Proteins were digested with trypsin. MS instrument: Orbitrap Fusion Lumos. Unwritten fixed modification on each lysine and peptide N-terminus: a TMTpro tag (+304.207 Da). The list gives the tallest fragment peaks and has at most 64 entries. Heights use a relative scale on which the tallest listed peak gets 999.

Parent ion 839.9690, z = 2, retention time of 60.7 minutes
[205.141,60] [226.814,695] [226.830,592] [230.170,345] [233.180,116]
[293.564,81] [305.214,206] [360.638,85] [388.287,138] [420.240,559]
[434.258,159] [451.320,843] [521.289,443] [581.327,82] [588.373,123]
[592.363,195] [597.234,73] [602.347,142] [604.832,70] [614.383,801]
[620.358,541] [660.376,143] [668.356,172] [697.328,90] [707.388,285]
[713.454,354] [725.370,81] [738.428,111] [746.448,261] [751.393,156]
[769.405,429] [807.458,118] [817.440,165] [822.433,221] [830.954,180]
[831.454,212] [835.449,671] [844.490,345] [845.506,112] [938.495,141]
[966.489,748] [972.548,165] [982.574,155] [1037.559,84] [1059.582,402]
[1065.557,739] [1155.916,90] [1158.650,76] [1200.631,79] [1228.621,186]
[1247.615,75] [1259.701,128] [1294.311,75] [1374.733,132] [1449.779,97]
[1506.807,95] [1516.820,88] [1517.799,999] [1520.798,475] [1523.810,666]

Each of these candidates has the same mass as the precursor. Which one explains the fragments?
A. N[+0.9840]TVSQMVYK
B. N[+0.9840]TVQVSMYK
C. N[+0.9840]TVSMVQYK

A fits best. Matched b and y fragment ions: 16 for A, 10 for B and 12 for C.

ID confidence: 99%
Annotated peaks: 451.320 y1 | 614.383 y2 | 713.454 y3 | 844.490 y4 | 972.548 y5 | 1059.582 y6 | 1158.650 y7 | 1259.701 y8 | 420.240 b1 | 521.289 b2 | 620.358 b3 | 707.388 b4 | 835.449 b5 | 966.489 b6 | 1065.557 b7 | 1228.621 b8 | 602.347 b3-H2O | 817.440 b5-H2O | 592.363 a3 | 807.458 a5 | 938.495 a6 | 1037.559 a7 | 1200.631 a8 | 831.454 precursor-NH3++ | 305.214 intact tag